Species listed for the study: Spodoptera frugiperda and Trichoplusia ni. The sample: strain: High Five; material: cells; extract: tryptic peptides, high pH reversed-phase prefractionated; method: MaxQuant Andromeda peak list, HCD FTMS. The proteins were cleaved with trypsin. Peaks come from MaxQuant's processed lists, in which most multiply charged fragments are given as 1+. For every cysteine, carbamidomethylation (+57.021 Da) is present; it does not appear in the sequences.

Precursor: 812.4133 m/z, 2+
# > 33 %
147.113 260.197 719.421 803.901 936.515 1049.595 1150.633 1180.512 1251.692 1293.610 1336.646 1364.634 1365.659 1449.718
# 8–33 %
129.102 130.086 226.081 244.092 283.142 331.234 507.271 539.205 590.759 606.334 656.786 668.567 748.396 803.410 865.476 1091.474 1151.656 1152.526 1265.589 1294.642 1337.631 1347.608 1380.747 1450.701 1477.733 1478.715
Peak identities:
b13 1364.634
y9 936.515
y1 147.113
y10 1049.595
y11 1150.633
a13 1336.646
precursor-NH3²⁺ 803.901
a14 1449.718
y12 1251.692
b11 1180.512
y2 260.197
b12 1293.610
y1-H2O 129.102
precursor-H2O²⁺ 803.410
b2-H2O 226.081
b14 1477.733
y3 331.234
y1-NH3 130.086
b2 244.092
y13 1380.747
b10-H2O 1091.474
b13-NH3 1347.608
y8 865.476
Suggested sequence: ENETTLAEAQALAIK with a sodium ion in place of a proton (+21.982 Da); the site is not settled (prob. 90%)
Neutral mass: 1622.812 Da